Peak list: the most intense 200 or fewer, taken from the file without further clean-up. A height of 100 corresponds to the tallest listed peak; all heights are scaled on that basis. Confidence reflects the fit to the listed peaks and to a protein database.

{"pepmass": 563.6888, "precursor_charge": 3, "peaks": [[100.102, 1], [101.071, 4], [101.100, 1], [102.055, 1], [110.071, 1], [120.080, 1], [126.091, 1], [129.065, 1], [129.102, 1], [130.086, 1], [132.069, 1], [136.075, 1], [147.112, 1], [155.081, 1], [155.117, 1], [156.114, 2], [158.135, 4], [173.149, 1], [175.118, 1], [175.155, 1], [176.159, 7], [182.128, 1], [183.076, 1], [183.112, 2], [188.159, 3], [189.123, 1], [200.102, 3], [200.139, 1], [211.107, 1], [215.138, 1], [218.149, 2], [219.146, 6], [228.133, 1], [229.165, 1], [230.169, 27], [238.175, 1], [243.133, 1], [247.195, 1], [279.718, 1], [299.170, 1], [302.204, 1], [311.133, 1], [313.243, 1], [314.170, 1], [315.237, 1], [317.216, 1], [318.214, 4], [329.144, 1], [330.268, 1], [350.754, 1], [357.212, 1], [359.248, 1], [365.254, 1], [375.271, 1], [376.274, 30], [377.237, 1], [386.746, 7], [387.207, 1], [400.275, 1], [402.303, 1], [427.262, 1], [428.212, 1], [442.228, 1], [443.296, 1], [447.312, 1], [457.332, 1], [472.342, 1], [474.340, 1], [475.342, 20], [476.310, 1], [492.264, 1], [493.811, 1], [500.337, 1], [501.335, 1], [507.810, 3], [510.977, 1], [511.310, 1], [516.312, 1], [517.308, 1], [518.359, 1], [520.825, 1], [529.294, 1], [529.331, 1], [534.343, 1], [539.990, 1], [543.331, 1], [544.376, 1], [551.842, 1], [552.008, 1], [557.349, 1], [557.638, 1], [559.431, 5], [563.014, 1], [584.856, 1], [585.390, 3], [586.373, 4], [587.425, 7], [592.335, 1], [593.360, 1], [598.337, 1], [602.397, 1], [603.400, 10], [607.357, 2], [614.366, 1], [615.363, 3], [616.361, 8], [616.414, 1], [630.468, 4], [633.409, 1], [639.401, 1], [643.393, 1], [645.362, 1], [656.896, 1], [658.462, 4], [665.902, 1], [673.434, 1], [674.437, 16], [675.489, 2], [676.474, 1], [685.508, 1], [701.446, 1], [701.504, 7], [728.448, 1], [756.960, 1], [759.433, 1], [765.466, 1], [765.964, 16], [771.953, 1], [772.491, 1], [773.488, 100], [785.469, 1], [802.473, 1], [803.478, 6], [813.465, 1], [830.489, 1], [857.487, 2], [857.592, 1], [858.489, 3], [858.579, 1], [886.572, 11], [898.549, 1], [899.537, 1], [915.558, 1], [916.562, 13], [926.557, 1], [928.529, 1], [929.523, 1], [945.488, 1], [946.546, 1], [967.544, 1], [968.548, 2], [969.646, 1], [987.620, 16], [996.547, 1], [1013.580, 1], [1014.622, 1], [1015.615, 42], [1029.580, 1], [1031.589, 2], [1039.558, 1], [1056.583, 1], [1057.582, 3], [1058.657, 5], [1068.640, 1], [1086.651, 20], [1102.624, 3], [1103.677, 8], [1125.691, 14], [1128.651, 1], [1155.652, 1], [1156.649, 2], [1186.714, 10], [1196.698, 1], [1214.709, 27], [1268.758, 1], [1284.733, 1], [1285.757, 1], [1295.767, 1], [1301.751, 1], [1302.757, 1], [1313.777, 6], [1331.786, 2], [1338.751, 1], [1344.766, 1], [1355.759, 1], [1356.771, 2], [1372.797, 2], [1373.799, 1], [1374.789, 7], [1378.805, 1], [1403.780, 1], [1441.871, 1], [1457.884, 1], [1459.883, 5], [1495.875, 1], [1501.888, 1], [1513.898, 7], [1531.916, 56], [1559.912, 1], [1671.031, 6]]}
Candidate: [TMT6plex]-K[TMT6plex]ADLEAQVK[TMT6plex]
Certainty: high, 99%
Competing matches: none
Modifications: a TMT 6/10/11-plex tag on the N-terminus, a TMT 6/10/11-plex tag on K1 and a TMT 6/10/11-plex tag on K9 | Calculated mass: 1688.0441 Da | Mass error: +0.3 ppm | Explained intensity: 61% | Bonds covered: 8 of 8 | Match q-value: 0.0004 | Measured neutral mass: 1688.045 Da | Order taken from the database: none
Fragment assignments:
m/z 101.071: Q immonium
m/z 102.055: E immonium
m/z 200.102: int(AQ)
m/z 200.139: int(QV-28)
m/z 215.138: int(LE-28)
m/z 228.133: int(QV)
m/z 230.169: whole tag
m/z 238.175: y2^2
m/z 243.133: int(LE)
m/z 299.170: int(AQV)
m/z 302.204: y3^2
m/z 311.133: int(EAQ-18)
m/z 314.170: int(LEA)
m/z 329.144: int(EAQ)
m/z 359.248: y1-17
m/z 376.274: y1
m/z 428.212: int(EAQV)
m/z 442.228: int(LEAQ)
m/z 457.332: y2-18
m/z 475.342: y2
m/z 559.431: a1
m/z 585.390: y3-18
m/z 586.373: y3-17
m/z 587.425: b1
m/z 603.400: y3
m/z 630.468: a2
m/z 658.462: b2
m/z 674.437: y4
m/z 773.488: b3
m/z 785.469: y5-18
m/z 803.478: y5
m/z 858.579: a4
m/z 886.572: b4
m/z 898.549: y6-18
m/z 899.537: y6-17
m/z 916.562: y6
m/z 987.620: a5
m/z 1013.580: y7-18
m/z 1015.615: b5
m/z 1031.589: y7
m/z 1058.657: a6
m/z 1068.640: b6-18
m/z 1086.651: b6
m/z 1102.624: y8
m/z 1186.714: a7
m/z 1196.698: b7-18
m/z 1214.709: b7
m/z 1295.767: b8-18
m/z 1313.777: b8

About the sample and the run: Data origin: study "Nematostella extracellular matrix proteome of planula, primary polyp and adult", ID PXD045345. The sample was taken from Nematostella vectensis. Sample details: material: decellularized mesoglea (extracellular matrix). Digestion: trypsin. Instrument | Q Exactive.